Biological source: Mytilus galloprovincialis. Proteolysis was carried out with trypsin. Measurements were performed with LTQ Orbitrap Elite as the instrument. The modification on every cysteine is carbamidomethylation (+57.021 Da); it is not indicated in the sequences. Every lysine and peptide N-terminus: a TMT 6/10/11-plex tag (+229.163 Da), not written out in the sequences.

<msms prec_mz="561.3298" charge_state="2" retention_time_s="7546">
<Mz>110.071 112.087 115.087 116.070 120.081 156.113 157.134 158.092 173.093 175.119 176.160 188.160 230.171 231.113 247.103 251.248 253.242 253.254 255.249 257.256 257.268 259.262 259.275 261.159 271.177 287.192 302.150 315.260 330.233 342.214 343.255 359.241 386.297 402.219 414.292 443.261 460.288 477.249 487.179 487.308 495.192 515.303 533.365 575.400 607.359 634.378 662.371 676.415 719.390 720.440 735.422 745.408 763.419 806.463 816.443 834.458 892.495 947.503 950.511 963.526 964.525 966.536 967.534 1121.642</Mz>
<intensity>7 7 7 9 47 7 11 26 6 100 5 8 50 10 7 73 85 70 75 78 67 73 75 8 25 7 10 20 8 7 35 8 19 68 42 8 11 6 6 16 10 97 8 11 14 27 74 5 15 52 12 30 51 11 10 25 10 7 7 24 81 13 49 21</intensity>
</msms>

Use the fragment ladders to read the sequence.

Given a precursor m/z of 561.3298 and a charge of 2+, the neutral mass equals 1120.645 Da.

Beginning at water plus a proton (19.018), read the y ions from the C-terminus:
y1 175.119: +156.101 = R
y3 359.241: +184.122 = maybe A + L/I; order not shown
y4 460.288: +101.047 = T
y5 607.359: +147.071 = F
y6 720.440: +113.081 = L/I
The last y ion falls 401.21 short of MH+, which corresponds to maybe D + G, after taking off the terminal +229.16; order not shown

b fragments, read from the N-terminus, starting with one proton (1.007):
b1 287.192: +286.185 = G with the terminal +229.16
b2 402.219: +115.027 = D
b3 515.303: +113.084 = L/I
b4 662.371: +147.068 = F
b5 763.419: +101.048 = T
b6 834.458: +71.039 = A
From the last b ion up to MH+ less water: 269.18 = maybe L/I + R; order not shown

From b 834.458, y 175.119 and the neutral mass: 113.08 = L/I

The spectrum is assigned to GDLFTALR, calculated mass 1120.644 Da. Note that the steps do not separate L from I.

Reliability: 99%
Fragment annotation: 175.119 y1+; 359.241 y3+; 460.288 y4+; 607.359 y5+; 720.440 y6+; 287.192 b1+; 402.219 b2+; 515.303 b3+; 662.371 b4+; 763.419 b5+; 834.458 b6+; 158.092 y1-NH3+; 271.177 y2-NH3+; 342.214 y3-NH3+; 443.261 y4-NH3+; 745.408 b5-H2O+; 816.443 b6-H2O+; 487.308 a3+; 634.378 a4+; 735.422 a5+; 806.463 a6+; 112.087 R-NH3 immonium; 120.081 F immonium; 230.171 tag ion